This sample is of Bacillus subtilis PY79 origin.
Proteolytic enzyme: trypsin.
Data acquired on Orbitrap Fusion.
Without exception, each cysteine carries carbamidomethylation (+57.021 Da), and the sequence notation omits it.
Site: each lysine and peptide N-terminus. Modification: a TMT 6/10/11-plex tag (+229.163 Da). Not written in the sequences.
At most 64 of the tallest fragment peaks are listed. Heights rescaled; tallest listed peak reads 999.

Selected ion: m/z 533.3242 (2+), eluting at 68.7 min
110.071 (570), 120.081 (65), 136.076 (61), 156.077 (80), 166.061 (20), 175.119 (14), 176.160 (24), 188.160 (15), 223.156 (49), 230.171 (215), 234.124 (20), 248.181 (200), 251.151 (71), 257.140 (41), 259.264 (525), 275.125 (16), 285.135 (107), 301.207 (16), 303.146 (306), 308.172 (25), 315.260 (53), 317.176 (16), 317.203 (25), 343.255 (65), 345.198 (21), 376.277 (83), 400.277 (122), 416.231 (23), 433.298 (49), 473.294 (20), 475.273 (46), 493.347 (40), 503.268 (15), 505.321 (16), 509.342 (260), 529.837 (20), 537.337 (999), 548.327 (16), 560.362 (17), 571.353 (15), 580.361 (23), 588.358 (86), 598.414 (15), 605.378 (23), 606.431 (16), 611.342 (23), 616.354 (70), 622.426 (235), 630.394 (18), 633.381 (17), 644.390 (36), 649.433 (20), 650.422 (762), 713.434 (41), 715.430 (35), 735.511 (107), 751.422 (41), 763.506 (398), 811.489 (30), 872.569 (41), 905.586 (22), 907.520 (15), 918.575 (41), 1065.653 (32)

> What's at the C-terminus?
F, phenylalanine.

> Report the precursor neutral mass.
It is 1064.634 Da, since (m/z − 1.00728) × 2 gives that value.

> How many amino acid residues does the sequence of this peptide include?
Residue count: 7.

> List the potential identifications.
{"LGHLLHF": "probable, 85%"}

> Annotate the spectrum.
mz,ion
110.071,immonium H
120.081,immonium F
223.156,int(HL-CO)
230.171,whole tag
251.151,int(HL)
285.135,y2-H2O
303.146,y2
308.172,int(GHL)
315.260,a1
343.255,b1
400.277,b2
416.231,y3
509.342,a3
537.337,b3
622.426,a4
650.422,b4
735.511,a5
763.506,b5

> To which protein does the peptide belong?
Riboflavin biosynthesis protein RibBA (ribBA, P17620), residues 392 to 398.

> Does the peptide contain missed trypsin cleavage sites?
None.

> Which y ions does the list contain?
y2 and y3.